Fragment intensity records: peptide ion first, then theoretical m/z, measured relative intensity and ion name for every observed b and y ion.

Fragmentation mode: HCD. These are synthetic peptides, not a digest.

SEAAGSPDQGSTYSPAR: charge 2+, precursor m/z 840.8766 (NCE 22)
175.119 <3.0> <y1>
217.082 <6.6> <b2>
246.156 <0.4> <y2>
288.119 <21.6> <b3>
343.209 <22.2> <y3>
359.156 <17.5> <b4>
416.178 <7.9> <b5>
430.241 <22.0> <y4>
503.210 <40.7> <b6>
589.775 <17.4> <y11^2>
593.304 <5.4> <y5>
600.262 <0.8> <b7>
633.291 <9.7> <y12^2>
661.802 <10.5> <y13^2>
694.352 <6.8> <y6>
697.321 <26.8> <y14^2>
715.289 <3.2> <b8>
732.839 <39.6> <y15^2>
781.384 <4.7> <y7>
797.361 <1.6> <y16^2>
838.405 <17.2> <y8>
843.348 <6.0> <b9>
900.369 <1.9> <b10>
966.464 <7.1> <y9>
987.401 <2.8> <b11>
1081.491 <3.0> <y10>
1088.449 <1.9> <b12>
1178.544 <100.0> <y11>
1251.512 <5.6> <b13>
1265.576 <12.8> <y12>
1322.597 <27.1> <y13>
1338.544 <6.8> <b14>
1393.634 <4.4> <y14>
1464.671 <1.7> <y15>
1506.634 <1.1> <b16>

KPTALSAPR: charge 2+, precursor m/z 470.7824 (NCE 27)
175.119 <3.2> <y1>
226.155 <29.9> <b2>
272.166 <3.2> <y5^2>
272.172 <3.2> <y2>
327.203 <2.3> <b3>
343.209 <5.4> <y3>
358.208 <1.1> <y7^2>
398.240 <4.8> <b4>
406.735 <62.7> <y8^2>
430.241 <17.1> <y4>
511.324 <6.2> <b5>
543.325 <16.4> <y5>
598.356 <1.7> <b6>
614.362 <23.5> <y6>
669.393 <3.8> <b7>
715.410 <53.3> <y7>
812.462 <100.0> <y8>

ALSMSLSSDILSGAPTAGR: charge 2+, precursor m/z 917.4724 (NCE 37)
175.119 <13.1> <y1>
185.128 <30.7> <b2>
232.140 <11.3> <y2>
272.160 <37.2> <b3>
303.178 <8.0> <y3>
404.225 <1.2> <y4>
490.233 <11.1> <b5>
501.278 <69.3> <y5>
572.315 <12.7> <y6>
629.337 <44.9> <y7>
716.369 <72.6> <y8>
716.376 <72.6> <y15^2>
829.453 <65.7> <y9>
892.408 <2.3> <b9>
942.537 <58.9> <y10>
1057.564 <29.8> <y11>
1144.596 <50.3> <y12>
1231.628 <100.0> <y13>
1344.712 <30.0> <y14>
1431.744 <37.4> <y15>
1562.784 <3.9> <y16>
1649.816 <7.9> <y17>

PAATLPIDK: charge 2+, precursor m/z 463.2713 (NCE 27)
147.113 <10.7> <y1>
169.097 <55.6> <b2>
240.134 <20.5> <b3>
262.140 <20.5> <y2>
341.182 <9.7> <b4>
375.224 <1.5> <y3>
454.266 <33.7> <b5>
472.277 <60.1> <y4>
551.319 <4.1> <b6>
585.361 <13.7> <y5>
664.403 <1.8> <b7>
686.408 <27.7> <y6>
757.445 <100.0> <y7>
779.430 <3.3> <b8>
828.483 <79.2> <y8>

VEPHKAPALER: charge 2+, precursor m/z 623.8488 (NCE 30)
175.119 <4.8> <y1>
229.118 <5.1> <b2>
392.737 <1.0> <y7^2>
461.267 <16.8> <y8^2>
463.230 <3.7> <b4>
509.793 <100.0> <y9^2>
574.315 <4.0> <y10^2>
585.336 <14.4> <y5>
591.325 <3.1> <b5>
656.373 <22.4> <y6>
662.362 <3.5> <b6>
784.468 <23.2> <y7>
921.526 <3.9> <y8>
1018.579 <7.7> <y9>
1072.579 <1.0> <b10>